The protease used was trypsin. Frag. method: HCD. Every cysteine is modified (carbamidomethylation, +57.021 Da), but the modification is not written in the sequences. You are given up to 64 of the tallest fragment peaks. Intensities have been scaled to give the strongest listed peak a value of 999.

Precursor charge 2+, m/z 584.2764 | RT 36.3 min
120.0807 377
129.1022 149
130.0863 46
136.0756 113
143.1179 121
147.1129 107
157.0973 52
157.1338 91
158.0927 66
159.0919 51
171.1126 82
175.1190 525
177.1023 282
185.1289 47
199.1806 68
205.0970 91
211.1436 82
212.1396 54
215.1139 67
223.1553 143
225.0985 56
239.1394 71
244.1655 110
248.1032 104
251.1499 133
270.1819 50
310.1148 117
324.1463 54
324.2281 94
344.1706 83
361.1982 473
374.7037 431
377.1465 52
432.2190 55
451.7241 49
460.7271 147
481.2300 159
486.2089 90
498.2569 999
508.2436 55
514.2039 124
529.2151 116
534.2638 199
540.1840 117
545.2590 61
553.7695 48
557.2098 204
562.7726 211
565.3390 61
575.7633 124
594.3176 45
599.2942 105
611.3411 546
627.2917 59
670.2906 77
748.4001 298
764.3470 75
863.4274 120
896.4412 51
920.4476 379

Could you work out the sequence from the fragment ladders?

The 2+ precursor ion, m/z 584.2764, has neutral mass 1166.538 Da.

y series (read from the C-terminus; start 19.018, water plus a proton):
y1 175.1190: +156.1012 = R
y2 361.1982: +186.0792 = W
y3 498.2569: +137.0587 = H
y4 611.3411: +113.0842 = L/I
y5 748.4001: +137.0590 = H
y6 863.4274: +115.0273 = D
y7 920.4476: +57.0202 = G
End of the y ladder to MH+: 247.10 = a gap of unknown composition

The b series goes from the N-terminus, and its starting value is a proton (1.007):
b(n) 248.1032: +247.0959 = a gap of unknown composition
b(n) 557.2098: +309.1066 = a gap of unknown composition
b(n) 670.2906: +113.0808 = L/I
Last b -> MH+ - H2O (whole peptide): 479.24 = a gap of unknown composition

Putting the steps together: <gap 247.0959>GDHLHWR. This is not a full sequence. Each L may be isoleucine.

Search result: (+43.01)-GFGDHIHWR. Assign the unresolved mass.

247.0959 = (+43.01)-GF (calculated 247.096)
Peptide mass: 1166.537 Da (calculated).

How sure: confident, 99%
Assignments: 175.1190: y1, 361.1982: y2, 498.2569: y3, 611.3411: y4, 748.4001: y5, 374.7037: y5 2+, 863.4274: y6, 432.2190: y6 2+, 920.4476: y7, 460.7271: y7 2+, 534.2638: y8 2+, 248.1032: b2, 557.2098: b5, 670.2906: b6, 158.0927: y1-NH3, 344.1706: y2-NH3, 481.2300: y3-NH3, 594.3176: y4-NH3, 451.7241: y7-H2O 2+, 529.2151: a5, 575.7633: prec-NH3 2+, 177.1023: internal FG-CO, 205.0970: internal FG, 223.1553: internal HI-CO, 251.1499: internal HI, 310.1148: internal GDH, 324.1463: internal HW, 120.0807: imm. F, 159.0919: imm. W